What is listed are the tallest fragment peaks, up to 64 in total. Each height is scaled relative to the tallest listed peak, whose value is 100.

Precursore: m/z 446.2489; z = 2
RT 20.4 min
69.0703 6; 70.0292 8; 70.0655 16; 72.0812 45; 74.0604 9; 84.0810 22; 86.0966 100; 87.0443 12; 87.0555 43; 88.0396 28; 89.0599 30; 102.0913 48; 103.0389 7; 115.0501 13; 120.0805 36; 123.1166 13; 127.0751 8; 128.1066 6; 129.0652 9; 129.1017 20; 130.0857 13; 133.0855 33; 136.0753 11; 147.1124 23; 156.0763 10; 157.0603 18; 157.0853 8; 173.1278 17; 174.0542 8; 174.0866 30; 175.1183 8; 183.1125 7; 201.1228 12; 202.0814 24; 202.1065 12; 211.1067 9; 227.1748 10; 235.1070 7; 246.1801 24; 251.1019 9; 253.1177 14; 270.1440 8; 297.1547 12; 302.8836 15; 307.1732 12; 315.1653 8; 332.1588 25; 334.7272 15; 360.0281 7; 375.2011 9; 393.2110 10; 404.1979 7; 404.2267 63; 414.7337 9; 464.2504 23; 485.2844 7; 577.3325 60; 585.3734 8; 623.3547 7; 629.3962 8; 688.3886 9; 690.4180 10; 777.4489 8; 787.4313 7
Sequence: NSLLW(diox)VK
Certainty: 0.45
Other candidates: NSILW(diox)VK (prob. 0.45)
The I/L forms fit the peaks equally well.
Measured neutral mass: 890.483 Da
Identified fragments, assuming the first:
y1: 147.1124
y2: 246.1801
y3: 464.2504
y4: 577.3325
y5: 690.4180
y6: 777.4489
b2: 202.0814
b3: 315.1653
y1-H2O: 129.1017
y1-NH3: 130.0857
b3-H2O: 297.1547
a1: 87.0555
a2: 174.0866
Imm-V: 72.0812
Imm-K-NH3: 84.0810
Imm-L/I: 86.0966

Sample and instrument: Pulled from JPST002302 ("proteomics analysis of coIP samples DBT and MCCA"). Source species: Mus musculus. Sample conditions: treatment: anti-MCCA antibody pull-down. Peptides were produced with trypsin as the protease. The spectra come from Q Exactive, and fragmentation was by HCD.